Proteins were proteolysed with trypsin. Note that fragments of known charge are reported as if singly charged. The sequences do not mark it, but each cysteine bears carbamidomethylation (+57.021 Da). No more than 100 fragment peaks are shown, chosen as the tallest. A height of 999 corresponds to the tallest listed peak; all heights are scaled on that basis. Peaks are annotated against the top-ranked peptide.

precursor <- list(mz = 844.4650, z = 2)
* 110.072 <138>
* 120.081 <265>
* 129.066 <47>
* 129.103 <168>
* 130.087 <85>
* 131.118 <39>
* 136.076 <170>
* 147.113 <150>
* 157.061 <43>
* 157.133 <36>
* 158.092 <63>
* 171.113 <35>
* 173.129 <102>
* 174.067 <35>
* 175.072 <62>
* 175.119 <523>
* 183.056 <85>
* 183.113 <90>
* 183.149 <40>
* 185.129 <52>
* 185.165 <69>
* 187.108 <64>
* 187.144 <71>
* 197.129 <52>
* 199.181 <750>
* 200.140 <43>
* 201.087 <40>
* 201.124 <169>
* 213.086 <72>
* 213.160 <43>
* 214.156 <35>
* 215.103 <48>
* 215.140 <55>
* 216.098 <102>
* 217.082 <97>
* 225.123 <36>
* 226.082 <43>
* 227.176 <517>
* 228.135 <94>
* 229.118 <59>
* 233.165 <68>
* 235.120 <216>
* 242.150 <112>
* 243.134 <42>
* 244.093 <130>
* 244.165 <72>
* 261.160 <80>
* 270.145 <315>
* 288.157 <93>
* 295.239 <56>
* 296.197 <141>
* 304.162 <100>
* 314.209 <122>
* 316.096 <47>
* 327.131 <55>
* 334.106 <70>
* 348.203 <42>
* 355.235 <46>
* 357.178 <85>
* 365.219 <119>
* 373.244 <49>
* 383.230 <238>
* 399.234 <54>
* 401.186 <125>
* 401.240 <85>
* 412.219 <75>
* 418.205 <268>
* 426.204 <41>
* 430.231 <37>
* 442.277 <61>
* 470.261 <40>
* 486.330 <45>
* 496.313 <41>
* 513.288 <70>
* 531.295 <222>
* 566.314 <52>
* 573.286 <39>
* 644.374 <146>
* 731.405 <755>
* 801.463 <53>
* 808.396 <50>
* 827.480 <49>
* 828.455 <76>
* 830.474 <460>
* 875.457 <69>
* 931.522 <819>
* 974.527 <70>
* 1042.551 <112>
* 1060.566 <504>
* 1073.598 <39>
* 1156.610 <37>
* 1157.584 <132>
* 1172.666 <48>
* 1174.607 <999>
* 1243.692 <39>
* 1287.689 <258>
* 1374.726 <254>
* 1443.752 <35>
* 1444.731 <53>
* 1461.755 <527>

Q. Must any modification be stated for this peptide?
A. No modification to report.

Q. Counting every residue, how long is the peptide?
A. Number of residues: 15.

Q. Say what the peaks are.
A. 175.12 (y1 +R) | 304.16 (y2 +E) | 418.21 (y3 +N) | 531.30 (y4 +L) | 644.37 (y5 +L) | 731.41 (y6 +S) | 830.47 (y7 +V) | 931.52 (y8 +T) | 1060.57 (y9 +E) | 1174.61 (y10 +N) | 1287.69 (y11 +L) | 1374.73 (y12 +S) | 1461.76 (y13 +S) | 227.18 (b2 +LL) | 314.21 (b3 +S) | 401.24 (b4 +S) | 158.09 (y1-NH3) | 1042.55 (y9-H2O) | 1157.58 (y10-NH3) | 1443.75 (y13-H2O) | 1444.73 (y13-NH3) | 296.20 (b3-H2O) | 383.23 (b4-H2O) | 496.31 (b5-H2O) | 199.18 (a2) | 373.24 (a4) | 157.06 (SS-H2O internal) | 173.13 (LS-CO internal) | 175.07 (SS internal) | 183.11 (LS-H2O internal) | 187.11 (VS internal) | 200.14 (LN-CO internal) | 201.12 (LS internal) | 216.10 (NE-CO internal) | 226.08 (NE-H2O internal) | 228.14 (LN internal) | 244.09 (NE internal) | 270.15 (LSS-H2O internal) | 288.16 (LSS internal) | 357.18 (LNE internal) | 470.26 (LLNE internal)

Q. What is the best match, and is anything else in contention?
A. LLSSLNETVSLLNER (prob. 0.99)

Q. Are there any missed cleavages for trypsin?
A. No site was missed.